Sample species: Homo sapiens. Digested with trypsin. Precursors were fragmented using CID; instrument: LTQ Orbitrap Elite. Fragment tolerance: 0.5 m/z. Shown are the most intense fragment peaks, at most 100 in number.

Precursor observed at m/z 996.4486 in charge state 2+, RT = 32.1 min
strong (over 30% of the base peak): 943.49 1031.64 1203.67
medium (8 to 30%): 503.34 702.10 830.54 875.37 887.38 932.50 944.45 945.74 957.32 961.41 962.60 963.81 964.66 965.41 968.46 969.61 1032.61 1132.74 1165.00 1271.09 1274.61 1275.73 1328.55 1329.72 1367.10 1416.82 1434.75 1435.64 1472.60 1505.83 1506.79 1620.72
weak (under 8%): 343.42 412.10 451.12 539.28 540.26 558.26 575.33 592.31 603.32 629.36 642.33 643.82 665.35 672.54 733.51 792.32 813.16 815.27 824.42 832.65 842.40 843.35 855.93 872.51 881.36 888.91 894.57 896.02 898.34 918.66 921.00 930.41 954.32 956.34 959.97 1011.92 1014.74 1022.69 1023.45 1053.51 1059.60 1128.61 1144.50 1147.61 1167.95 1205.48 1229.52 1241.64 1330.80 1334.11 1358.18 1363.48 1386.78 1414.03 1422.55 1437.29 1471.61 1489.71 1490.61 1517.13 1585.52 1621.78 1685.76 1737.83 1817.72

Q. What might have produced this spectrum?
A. EGGKDAC[+57.0215]AGDSGGPMVTLNR
Posterior probability: 99%

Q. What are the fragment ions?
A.
y4: 503.34
b6: 558.26
y6: 733.51
y7: 830.54
y17++: 875.37
y8: 887.38
b10-H2O: 943.49
b10: 961.41
b10 13C: 962.60
y10: 1031.64
y10 13C: 1032.61
y11-H2O: 1128.61
b13-H2O: 1144.50
y12: 1203.67
b14-H2O: 1241.64
y13: 1274.61
y13 13C: 1275.73
y14-H2O: 1416.82
y14: 1434.75
y14 13C: 1435.64
b16-H2O: 1471.61
b16-NH3: 1472.60
b16: 1489.71
y15: 1505.83
y15 13C: 1506.79
y16: 1620.72
y16 13C: 1621.78
b18-H2O: 1685.76
b19: 1817.72